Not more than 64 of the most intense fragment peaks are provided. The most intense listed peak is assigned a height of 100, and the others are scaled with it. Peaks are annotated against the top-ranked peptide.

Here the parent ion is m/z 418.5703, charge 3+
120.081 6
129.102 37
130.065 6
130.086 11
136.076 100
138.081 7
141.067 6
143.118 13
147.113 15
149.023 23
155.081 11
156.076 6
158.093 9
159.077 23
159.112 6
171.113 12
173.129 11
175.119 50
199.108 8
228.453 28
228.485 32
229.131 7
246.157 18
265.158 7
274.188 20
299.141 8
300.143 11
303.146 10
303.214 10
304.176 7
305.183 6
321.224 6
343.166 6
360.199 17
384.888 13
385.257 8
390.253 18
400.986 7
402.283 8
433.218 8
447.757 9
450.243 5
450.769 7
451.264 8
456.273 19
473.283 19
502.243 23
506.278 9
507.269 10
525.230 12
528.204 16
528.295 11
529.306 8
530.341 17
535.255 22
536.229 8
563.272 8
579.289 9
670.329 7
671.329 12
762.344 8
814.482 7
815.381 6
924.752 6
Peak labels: 129.102 (y1-H2O), 456.273 (y8++), 530.341 (y4), 147.113 (y1), 384.888 (y11+++), 171.113 (a2), 130.086 (y1-NH3), 528.295 (y10++), 303.214 (y2), 447.757 (y8-NH3++), 385.257 (y3-NH3), 199.108 (b2), 402.283 (y3), 814.482 (y7), 343.166 (b4)
Peptide call: TPGSPGNLQVRK
Match confidence: confident
Other contenders: nothing close
Mods: none | Formula: C53H92N18O17 | Explained intensity: 22% | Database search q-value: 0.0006 | From protein: Glutaminyl-peptide cyclotransferase-like protein (QPCTL, Q9NXS2) | Position in protein: 106-117 | Organism: Homo sapiens | Neutral mass: 1252.689 Da | Order taken from the database: G3-S4, G6-L8

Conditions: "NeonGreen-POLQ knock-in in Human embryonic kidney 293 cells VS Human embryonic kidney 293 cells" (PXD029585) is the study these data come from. The biological source of the sample is Homo sapiens. Recorded for this sample: strain: HEK-293T; material: nuclear extract; extract: mNeonGreen-Trap immunoprecipitation. Peptides were produced with trypsin as the protease. How were the spectra acquired? On Orbitrap Exploris 480, using HCD.